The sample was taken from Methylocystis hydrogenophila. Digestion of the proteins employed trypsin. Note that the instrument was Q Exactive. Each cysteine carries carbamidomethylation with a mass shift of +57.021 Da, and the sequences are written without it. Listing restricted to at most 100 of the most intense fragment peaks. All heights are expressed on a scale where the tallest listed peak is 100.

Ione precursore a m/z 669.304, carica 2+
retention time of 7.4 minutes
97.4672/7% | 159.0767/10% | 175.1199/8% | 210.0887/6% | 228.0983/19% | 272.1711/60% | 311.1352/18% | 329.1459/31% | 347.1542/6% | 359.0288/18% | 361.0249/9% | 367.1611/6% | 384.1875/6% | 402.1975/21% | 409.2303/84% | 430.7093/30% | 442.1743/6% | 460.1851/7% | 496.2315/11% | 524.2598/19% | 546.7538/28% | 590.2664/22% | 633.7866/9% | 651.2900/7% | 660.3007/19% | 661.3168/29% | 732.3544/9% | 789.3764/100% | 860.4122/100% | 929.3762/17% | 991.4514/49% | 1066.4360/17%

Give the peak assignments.
* 175.1199 = y1
* 272.1711 = y2
* 409.2303 = y3
* 524.2598 = y4
* 661.3168 = y5
* 732.3544 = y6
* 789.3764 = y7
* 860.4122 = y8
* 430.7093 = y8^2+
* 991.4514 = y9
* 496.2315 = y9^2+
* 546.7538 = y10^2+
* 590.2664 = y11^2+
* 633.7866 = y12^2+
* 159.0767 = b2
* 347.1542 = b4
* 929.3762 = b10
* 1066.4360 = b11
* 228.0983 = b3-H2O
* 329.1459 = b4-H2O
* 460.1851 = b5-H2O
* 660.3007 = p-H2O^2+

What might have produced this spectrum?
ASSTMAGAHDHPR (confidence 99%)

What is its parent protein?
Cytochrome c oxidase subunit 1 (ctaD, A0ABX6EF93, Methylocystis rosea), residues 2 to 14.

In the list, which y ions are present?
y1, y2, y3, y4, y5, y6, y7, y8, y9, y10, y11 and y12.

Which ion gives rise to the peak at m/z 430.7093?
Ion y8^2+ is the peak at m/z 430.7093: the last 8 residues (AGAHDHPR), charge 2+.

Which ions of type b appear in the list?
b2, b4, b10 and b11.